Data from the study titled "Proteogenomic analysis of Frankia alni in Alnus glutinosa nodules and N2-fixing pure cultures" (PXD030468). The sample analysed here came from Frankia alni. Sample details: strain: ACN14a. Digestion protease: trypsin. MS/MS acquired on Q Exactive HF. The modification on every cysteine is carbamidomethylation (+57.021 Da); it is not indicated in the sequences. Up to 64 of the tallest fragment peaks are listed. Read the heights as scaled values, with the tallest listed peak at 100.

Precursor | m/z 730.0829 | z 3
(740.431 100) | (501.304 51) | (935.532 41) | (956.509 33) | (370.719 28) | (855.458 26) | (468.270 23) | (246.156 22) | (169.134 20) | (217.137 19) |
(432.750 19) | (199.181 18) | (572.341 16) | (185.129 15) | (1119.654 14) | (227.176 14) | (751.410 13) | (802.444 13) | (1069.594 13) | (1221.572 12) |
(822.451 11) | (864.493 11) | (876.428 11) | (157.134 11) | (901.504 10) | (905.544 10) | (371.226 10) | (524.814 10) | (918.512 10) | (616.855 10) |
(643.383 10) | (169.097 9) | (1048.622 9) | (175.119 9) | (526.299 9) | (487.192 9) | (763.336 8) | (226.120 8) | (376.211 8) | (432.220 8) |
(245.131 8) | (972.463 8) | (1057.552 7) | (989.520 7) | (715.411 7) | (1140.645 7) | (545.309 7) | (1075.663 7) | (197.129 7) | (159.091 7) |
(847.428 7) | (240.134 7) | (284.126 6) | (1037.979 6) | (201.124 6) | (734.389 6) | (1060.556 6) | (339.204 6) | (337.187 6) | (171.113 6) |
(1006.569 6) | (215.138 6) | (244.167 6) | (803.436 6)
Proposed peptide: ILGQNPQLALALTDPAAPASVK (high)
Molecular formula: C98H166N26O30
Backbone bonds with an ion: 13 of 21
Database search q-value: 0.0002
Species: Frankia alni
Stretches of unproven order: G3-N5, P6-Q7, P18-K22
Assignments:
501.304: y5
572.341: y6
643.383: y7
740.431: y8
370.719: y8++
855.458: y9
956.509: y10
1069.594: y11
227.176: b2
526.299: b5
751.410: b7
864.493: b8
935.532: b9
1048.622: b10
1119.654: b11
734.389: b7-NH3
918.512: b9-NH3
199.181: a2
157.134: int(LA-CO)
169.097: int(PA)
171.113: int(LG)
185.129: int(LA)
197.129: int(LT-H2O)
215.138: int(LT)
226.120: int(PQ)
240.134: int(PAA)
284.126: int(DPA)
337.187: int(PAAP)
339.204: int(PQL)
Likely also present: IMEIDDHIGCAMSGLIADAR (3+), giving y1 175.119, b2 245.131, y2 246.156, y4 432.220, y5 545.309, y7 715.411, y8 802.444, y12 1221.572